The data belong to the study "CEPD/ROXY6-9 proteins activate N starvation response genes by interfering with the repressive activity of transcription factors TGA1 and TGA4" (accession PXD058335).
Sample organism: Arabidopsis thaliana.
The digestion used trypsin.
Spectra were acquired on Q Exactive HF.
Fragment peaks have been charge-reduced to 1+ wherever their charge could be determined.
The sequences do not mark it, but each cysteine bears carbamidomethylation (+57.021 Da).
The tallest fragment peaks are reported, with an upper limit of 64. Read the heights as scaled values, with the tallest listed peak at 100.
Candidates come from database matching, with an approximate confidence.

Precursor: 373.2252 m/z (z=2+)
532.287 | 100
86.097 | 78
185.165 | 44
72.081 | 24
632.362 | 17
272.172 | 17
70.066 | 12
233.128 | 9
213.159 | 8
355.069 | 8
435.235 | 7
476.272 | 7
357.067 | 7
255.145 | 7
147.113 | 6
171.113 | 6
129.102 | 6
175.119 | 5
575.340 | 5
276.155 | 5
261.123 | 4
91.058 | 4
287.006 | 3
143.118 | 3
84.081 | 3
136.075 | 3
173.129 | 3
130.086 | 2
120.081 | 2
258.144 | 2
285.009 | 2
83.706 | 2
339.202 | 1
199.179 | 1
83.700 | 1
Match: LGVSIEK
Est. probability: 0.99
Other candidates: none
Modified residues: none | Elemental formula: C33H60N8O11 | Calculated monoisotopic mass: 744.4382 Da | Mass error: -3.1 ppm | Measured neutral mass: 744.436 Da | Residues the ladder does not order: S4-I5
Peaks accounted for:
147.113 y1+ +K
276.155 y2+ +E
476.272 y4+ +SI
575.340 y5+ +V
632.362 y6+ +G
171.113 b2+ +LG
129.102 y1-H2O+
130.086 y1-NH3+
258.144 y2-H2O+
339.202 b4-H2O+
143.118 a2+
72.081 imm(V)
84.081 imm(K-NH3)
86.097 imm(L/I)